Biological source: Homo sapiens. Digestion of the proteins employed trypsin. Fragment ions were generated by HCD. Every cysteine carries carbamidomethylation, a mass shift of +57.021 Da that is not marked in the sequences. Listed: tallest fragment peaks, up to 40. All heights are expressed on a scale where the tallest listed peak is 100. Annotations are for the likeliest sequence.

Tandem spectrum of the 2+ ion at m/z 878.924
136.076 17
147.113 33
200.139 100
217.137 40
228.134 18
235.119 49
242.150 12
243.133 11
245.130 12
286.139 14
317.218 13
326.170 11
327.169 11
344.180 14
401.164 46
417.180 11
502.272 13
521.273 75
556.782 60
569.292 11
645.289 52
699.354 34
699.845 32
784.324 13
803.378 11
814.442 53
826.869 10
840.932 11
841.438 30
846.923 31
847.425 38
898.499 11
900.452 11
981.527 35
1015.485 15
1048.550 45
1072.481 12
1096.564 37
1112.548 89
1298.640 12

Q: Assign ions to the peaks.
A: 147.11 = y1, 521.27 = y4, 1015.49 = y8, 1112.55 = y9, 556.78 = y9^2+, 699.35 = y12^2+, 245.13 = b2, 417.18 = b4, 645.29 = b6, 814.44 = y7-CH4SO, 1048.55 = y9-CH4SO, 217.14 = a2, 846.92 = prec-CH4SO^2+, 286.14 = internal-LDG, 326.17 = internal-LDP, 401.16 = internal-DGLD, 136.08 = imm Y, 847.43 = prec-CH4SO^2+ iso1

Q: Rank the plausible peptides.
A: MLDGLDPHPM(+15.99)LPNYK
Estimated confidence: near certain, 99%